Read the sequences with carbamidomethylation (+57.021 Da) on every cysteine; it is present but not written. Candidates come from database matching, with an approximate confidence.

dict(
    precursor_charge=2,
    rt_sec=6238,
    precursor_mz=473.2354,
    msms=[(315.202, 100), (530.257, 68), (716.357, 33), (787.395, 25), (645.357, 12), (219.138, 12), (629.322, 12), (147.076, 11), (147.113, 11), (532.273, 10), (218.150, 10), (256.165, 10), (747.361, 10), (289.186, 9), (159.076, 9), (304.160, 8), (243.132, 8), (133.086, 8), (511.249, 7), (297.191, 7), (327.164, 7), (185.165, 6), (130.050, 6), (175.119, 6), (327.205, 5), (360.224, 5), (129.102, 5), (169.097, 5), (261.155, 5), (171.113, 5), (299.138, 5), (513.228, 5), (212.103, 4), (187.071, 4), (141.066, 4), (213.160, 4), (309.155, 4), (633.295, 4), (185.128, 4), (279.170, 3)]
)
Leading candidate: GTASVPEER
Probability: 99%
Mods: none
Elemental formula: C38H64N12O16
Calculated monoisotopic mass: 944.4563 Da
Matched intensity: 38%
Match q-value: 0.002
Protein: S-adenosylmethionine synthase (metK, A0A0V8RR22)
Protein positions: 330-338
Species: Schaalia odontolytica
Observed mass: 944.456 Da
Termini: one end was not made by the enzyme
Residues the ladder does not order: G1-T2, P6-E7
Fragment matches: 141.07 b2-H2O, 159.08 b2, 175.12 y1, 212.10 b3-H2O, 299.14 b4-H2O, 304.16 y2, 513.23 y4-NH3, 530.26 y4, 629.32 y5, 716.36 y6, 787.40 y7

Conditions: Sample source (organism): Schaalia odontolytica. The sample: material: cell wall; medium: brain heart infusion (BHI) broth; time: 24 h growth; extract: mutanolysin-released cell wall proteins. The digestion used trypsin. Measurements were performed with Orbitrap Fusion as the instrument.